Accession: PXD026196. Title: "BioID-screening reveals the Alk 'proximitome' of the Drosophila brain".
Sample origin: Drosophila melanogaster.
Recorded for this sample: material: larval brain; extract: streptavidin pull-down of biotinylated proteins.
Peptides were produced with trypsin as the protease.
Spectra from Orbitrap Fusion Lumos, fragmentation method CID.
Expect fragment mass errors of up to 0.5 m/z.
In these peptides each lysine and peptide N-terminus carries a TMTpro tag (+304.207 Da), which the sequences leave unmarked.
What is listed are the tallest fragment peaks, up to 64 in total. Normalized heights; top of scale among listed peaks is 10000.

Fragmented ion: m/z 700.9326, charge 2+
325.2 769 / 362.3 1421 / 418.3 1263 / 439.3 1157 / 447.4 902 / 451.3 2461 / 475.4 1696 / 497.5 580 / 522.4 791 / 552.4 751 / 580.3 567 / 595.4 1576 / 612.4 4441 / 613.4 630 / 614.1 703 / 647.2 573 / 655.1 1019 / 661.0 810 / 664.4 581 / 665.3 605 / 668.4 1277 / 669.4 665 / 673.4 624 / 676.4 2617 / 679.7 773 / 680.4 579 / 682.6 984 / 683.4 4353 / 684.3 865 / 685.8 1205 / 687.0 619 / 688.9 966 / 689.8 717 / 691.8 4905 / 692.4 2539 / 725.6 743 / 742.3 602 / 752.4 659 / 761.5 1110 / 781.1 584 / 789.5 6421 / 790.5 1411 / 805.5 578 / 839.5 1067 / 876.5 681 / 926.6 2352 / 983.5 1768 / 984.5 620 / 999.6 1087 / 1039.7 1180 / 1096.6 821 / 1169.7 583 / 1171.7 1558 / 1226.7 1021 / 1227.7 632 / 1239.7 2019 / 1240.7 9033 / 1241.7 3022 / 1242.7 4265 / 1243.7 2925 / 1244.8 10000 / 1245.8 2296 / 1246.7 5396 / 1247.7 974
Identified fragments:
y5	612.4
y6 +I	725.6
y7 +N	839.5
y8 +S	926.6
y9 +I	1039.7
b1 +G	362.3
b2 +I	475.4
b4 +SN	676.4
b5 +I	789.5
b7 +PI	999.6
b9 +NL	1226.7
y4-18	497.5
y5-17	595.4
b8-17	1096.6
a2	447.4
a5	761.5
parent-18^2	691.8
y5 iso1	613.4
b5 iso1	790.5
b9 iso1	1227.7
Top candidate: GISNIPINLR
Assignment confidence: confident
Alternative assignments: nothing close
Modified residues: only the fixed ones
Elemental formula: C56[13C]7H110N16[15N]2O17
Precursor mass error: +2.5 ppm
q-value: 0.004
Precursor neutral mass: 1399.851 Da
Residues whose order the peaks leave open: P6-I7, N8-L9